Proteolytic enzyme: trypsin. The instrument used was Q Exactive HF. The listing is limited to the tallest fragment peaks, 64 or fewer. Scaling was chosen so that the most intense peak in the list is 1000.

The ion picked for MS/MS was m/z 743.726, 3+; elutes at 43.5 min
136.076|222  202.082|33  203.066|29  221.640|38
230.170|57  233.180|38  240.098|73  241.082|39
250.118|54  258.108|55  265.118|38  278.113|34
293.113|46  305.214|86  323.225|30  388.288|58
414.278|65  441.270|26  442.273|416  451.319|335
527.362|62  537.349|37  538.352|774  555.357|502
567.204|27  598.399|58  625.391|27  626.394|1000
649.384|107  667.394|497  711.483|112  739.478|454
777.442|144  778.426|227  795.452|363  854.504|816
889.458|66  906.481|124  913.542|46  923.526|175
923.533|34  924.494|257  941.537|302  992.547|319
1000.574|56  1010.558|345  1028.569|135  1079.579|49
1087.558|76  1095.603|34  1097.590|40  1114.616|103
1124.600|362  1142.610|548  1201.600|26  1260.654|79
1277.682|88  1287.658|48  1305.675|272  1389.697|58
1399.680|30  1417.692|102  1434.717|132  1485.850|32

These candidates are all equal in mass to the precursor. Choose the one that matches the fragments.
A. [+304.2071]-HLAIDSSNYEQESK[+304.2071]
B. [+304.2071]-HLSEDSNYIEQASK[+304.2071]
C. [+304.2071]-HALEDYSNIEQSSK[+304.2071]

Result: A, [+304.2071]-HLAIDSSNYEQESK[+304.2071]. b and y ions matched: 18 for A, 5 for B and 6 for C.

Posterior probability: 0.99
Identified fragments: 451.319: y1+ +K[+304.2071], 538.352: y2+ +S, 667.394: y3+ +E, 795.452: y4+ +Q, 924.494: y5+ +E, 1087.558: y6+ +Y, 1201.600: y7+ +N, 442.273: b1+ +[+304.2071]-H, 221.640: b1++, 555.357: b2+ +L, 626.394: b3+ +A, 739.478: b4+ +I, 854.504: b5+ +D, 941.537: b6+ +S, 1028.569: b7+ +S, 1142.610: b8+ +N, 1305.675: b9+ +Y, 1434.717: b10+ +E, 649.384: y3-H2O+, 777.442: y4-H2O+, 778.426: y4-NH3+, 906.481: y5-H2O+, 537.349: b2-H2O+, 923.526: b6-H2O+, 1010.558: b7-H2O+, 1124.600: b8-H2O+, 1287.658: b9-H2O+, 1417.692: b10-NH3+, 414.278: a1+, 527.362: a2+, 598.399: a3+, 711.483: a4+, 913.542: a6+, 1000.574: a7+, 1114.616: a8+, 1277.682: a9+, 202.082: internal SN, 203.066: internal DS, 240.098: internal EQ-H2O, 250.118: internal NY-CO, 258.108: internal EQ, 265.118: internal YE-CO, 278.113: internal NY, 293.113: internal YE, 136.076: imm. Y, 305.214: intact tag